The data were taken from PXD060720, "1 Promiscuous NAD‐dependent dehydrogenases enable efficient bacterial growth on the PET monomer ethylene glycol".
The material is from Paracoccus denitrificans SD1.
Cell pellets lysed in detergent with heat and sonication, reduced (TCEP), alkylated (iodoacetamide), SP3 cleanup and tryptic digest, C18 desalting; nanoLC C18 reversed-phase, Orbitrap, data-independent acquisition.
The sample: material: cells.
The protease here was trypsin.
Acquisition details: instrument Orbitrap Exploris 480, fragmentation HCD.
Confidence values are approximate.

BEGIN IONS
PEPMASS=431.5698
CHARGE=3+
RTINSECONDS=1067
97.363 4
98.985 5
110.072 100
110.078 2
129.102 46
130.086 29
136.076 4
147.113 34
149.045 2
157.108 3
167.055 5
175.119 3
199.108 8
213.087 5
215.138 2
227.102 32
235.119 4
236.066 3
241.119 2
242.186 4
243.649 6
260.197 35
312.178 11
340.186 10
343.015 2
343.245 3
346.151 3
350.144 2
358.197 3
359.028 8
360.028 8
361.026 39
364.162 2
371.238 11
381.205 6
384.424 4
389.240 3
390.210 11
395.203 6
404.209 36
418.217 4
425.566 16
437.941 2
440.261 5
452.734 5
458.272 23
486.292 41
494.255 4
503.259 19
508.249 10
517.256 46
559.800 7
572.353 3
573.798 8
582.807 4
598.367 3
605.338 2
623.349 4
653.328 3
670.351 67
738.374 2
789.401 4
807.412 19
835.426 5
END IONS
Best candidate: RTLSPDHPEIK
How sure: 0.99
Also possible: n/a
Mods: none; Chemical formula: C56H93N17O18; Mass error: -0.7 ppm; Backbone bonds with an ion: 8 of 10; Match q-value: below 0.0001; Protein: Lipopolysaccharide biosynthesis (Pden_0846, A1B0B4); Position in protein: 258-268; Taxon: Paracoccus denitrificans; Order not fixed by the main ion series: R1-L3
Fragment ions: y1 +K (147.113), y2 +I (260.197), y3 +E (389.240), y4 +P (486.292), y4 2+ (243.649), y5 +H (623.349), y5 2+ (312.178), y6 +D (738.374), y7 +P (835.426), y7 2+ (418.217), b3 +RTL (371.238), b4 +S (458.272), b6 +PD (670.351), b7 +H (807.412), b7 2+ (404.209), b8 2+ +P (452.734), b9 2+ +E (517.256), b10 2+ +I (573.798), y1-H2O (129.102), y1-NH3 (130.086), y2-H2O (242.186), y5-H2O (605.338), y10-H2O 2+ (559.800), b4-H2O (440.261), b6-NH3 (653.328), b7-H2O (789.401), b7-H2O 2+ (395.203), b9-H2O 2+ (508.249), a3 (343.245), p-H2O 3+ (425.566), internal PE-CO (199.108), internal PD (213.087), internal TL (215.138), internal PE (227.102), internal HP (235.119), internal PEI (340.186), internal HPE-H2O (346.151), internal PDH (350.144), internal HPE (364.162), imm(H) (110.072)